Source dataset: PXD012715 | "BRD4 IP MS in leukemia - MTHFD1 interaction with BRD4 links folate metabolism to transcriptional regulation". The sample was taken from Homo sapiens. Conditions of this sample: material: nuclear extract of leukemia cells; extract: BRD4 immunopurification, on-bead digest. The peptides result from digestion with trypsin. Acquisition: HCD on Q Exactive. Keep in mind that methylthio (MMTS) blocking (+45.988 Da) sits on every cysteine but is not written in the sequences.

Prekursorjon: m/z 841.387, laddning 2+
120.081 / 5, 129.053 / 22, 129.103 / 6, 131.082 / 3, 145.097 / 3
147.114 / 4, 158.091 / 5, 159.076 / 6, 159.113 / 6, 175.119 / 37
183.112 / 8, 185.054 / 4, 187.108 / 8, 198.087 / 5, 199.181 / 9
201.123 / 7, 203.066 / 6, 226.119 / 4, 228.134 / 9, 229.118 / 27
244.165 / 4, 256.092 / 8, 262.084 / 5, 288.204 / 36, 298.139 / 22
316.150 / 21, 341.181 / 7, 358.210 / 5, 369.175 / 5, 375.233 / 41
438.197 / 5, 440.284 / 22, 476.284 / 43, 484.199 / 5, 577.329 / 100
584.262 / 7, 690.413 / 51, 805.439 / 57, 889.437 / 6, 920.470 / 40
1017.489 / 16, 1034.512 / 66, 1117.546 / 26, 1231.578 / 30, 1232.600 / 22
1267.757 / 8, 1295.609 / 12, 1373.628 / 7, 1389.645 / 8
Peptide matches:
1. IDSANM(ox)NDDITTSLR, almost certain, 99%
Elemental formula: C66H112N20O29S
Intensity explained: 73%
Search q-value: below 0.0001
Protein match: Exosome complex exonuclease RRP44 (DIS3, Q9Y2L1)
Residues: 597-611
Species: Homo sapiens
Observed mass: 1680.759 Da
Residues the ladder does not order: I1-D2, A4-M6
Fragment assignments:
- internal SA-CO, 131.08
- y1-NH3, 158.09
- internal SA, 159.08
- y1, 175.12
- internal DS-H2O, 185.05
- a2, 201.12
- internal DS, 203.07
- b2, 229.12
- internal NM(ox), 262.08
- y2, 288.20
- b3-H2O, 298.14
- b3, 316.15
- y3-NH3, 358.21
- b4-H2O, 369.18
- y3, 375.23
- y4, 476.28
- b5-NH3, 484.20
- y5, 577.33
- y6, 690.41
- y7, 805.44
- y8, 920.47
- y9-NH3, 1017.49
- y9, 1034.51
- y10-CH4SO, 1117.55